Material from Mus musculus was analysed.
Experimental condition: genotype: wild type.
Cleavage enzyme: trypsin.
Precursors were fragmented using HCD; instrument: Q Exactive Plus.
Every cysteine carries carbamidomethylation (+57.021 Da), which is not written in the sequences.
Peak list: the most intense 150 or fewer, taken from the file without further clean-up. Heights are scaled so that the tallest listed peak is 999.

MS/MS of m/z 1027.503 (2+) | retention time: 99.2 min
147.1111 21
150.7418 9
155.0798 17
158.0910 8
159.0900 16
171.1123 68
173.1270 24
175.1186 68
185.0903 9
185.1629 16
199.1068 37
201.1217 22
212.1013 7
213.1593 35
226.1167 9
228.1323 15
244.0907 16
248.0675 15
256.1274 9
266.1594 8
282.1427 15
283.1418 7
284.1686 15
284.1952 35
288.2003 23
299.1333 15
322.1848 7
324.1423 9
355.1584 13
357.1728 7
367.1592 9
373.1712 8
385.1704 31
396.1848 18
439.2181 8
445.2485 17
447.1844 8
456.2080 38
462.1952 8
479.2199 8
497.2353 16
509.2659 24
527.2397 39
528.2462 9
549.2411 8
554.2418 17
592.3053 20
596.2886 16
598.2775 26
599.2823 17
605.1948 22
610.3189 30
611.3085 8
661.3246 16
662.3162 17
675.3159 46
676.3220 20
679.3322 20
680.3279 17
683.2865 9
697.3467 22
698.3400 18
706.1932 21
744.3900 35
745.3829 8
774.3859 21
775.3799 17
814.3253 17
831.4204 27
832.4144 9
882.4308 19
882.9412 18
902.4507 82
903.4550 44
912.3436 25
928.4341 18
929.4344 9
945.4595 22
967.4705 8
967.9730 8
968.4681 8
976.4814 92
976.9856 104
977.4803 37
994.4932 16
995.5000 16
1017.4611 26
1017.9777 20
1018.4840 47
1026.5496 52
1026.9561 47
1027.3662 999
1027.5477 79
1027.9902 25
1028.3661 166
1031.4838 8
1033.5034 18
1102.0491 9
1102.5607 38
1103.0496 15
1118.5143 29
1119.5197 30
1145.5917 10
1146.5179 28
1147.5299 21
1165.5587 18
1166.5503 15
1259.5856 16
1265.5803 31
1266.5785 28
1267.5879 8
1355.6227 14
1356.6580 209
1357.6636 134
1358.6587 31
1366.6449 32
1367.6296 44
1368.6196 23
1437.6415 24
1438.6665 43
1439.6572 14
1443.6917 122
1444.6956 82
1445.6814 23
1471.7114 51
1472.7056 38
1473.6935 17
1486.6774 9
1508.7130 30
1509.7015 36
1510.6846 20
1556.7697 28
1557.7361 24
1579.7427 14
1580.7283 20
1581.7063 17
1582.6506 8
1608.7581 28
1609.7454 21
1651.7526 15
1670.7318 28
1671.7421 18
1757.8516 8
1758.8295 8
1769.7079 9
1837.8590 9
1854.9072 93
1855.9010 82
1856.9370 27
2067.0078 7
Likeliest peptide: TPPSNLSPIEDASPTEELR as its M+1 isotope, probability 0.90
Modified residues: none
Formula: C87H141N23O34
Calculated monoisotopic mass: 2052.0011 Da
Matched intensity: 34%
Bonds covered: 13 of 18
Peaks accounted for: 158.0910 (y1-NH3+), 171.1123 (a2+), 175.1186 (y1+), 199.1068 (b2+), 256.1274 (ASP internal), 282.1427 (PPS internal), 288.2003 (y2+), 299.1333 (PSN internal), 357.1728 (ASPT internal), 396.1848 (PPSN internal), 479.2199 (b5-H2O+), 497.2353 (b5+), 592.3053 (b6-H2O+), 610.3189 (b6+), 679.3322 (b7-H2O+), 697.3467 (b7+), 744.3900 (y6+), 831.4204 (y7+), 902.4507 (y8+), 903.4550 (y8+ iso1), 967.4705 (y18-H2O++), 967.9730 (y18-H2O++ iso1), 968.4681 (y18-H2O++ iso2), 976.4814 (y18++), 976.9856 (y18++ iso1), 977.4803 (y18++ iso2), 1018.4840 (precursor-NH3++), 1146.5179 (y10+), 1147.5299 (y10+ iso1), 1259.5856 (y11+), 1356.6580 (y12+), 1357.6636 (y12+ iso1), 1358.6587 (y12+ iso2), 1443.6917 (y13+), 1444.6956 (y13+ iso1), 1556.7697 (y14+), 1757.8516 (y16+), 1837.8590 (y17-NH3+), 1854.9072 (y17+), 1855.9010 (y17+ iso1)